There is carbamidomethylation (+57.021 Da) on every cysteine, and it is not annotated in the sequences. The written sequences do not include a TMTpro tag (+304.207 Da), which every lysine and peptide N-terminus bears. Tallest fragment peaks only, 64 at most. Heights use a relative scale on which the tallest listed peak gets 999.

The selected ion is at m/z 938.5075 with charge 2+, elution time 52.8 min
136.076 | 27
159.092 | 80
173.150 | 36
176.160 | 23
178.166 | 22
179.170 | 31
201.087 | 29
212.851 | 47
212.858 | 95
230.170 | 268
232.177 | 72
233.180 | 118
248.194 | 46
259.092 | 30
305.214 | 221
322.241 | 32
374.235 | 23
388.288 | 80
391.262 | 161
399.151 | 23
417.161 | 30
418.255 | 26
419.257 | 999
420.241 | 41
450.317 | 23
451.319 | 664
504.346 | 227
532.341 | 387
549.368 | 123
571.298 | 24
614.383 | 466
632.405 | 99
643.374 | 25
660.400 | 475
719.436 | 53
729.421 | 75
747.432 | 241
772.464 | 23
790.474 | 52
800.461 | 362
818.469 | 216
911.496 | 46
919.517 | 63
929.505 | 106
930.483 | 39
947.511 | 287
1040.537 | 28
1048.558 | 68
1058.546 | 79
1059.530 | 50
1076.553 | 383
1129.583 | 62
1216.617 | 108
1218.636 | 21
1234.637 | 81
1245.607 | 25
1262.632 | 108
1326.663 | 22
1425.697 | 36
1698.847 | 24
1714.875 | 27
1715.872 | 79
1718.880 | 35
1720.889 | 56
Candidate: NLQSAEEWYK - 0.99
Elemental formula: C73[13C]14H132N16[15N]4O25
Bond coverage: 9 of 9
From protein: Alpha-internexin (Ina, P23565)
Organism: Rattus norvegicus
Observed mass: 1875.000 Da
Assigned peaks:
immonium Y	136.076
immonium W	159.092
internal-AE	201.087
internal-EE	259.092
cleaved tag	305.214
a_1	391.262
internal-SAEE	417.161
b_1	419.257
y_1	451.319
a_2	504.346
b_2	532.341
y_2	614.383
a_3	632.405
b_3-NH3	643.374
b_3	660.400
a_4	719.436
b_4-H2O	729.421
b_4	747.432
a_5	790.474
y_3	800.461
b_5	818.469
y_4-H2O	911.496
a_6	919.517
y_4	929.505
b_6-NH3	930.483
b_6	947.511
y_5-H2O	1040.537
a_7	1048.558
y_5	1058.546
b_7-NH3	1059.530
b_7	1076.553
y_6	1129.583
y_7	1216.617
a_8	1234.637
b_8-NH3	1245.607
b_8	1262.632
y_8-H2O	1326.663
b_9	1425.697

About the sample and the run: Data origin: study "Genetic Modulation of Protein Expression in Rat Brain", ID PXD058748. Sample source (organism): Rattus norvegicus. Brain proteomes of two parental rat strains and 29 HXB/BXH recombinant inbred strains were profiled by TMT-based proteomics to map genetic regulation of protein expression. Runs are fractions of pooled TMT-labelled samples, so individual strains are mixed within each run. Sample conditions: material: whole brain. Proteolysis was carried out with trypsin. The fragmentation method was HCD, and the measurements were made on Orbitrap Fusion.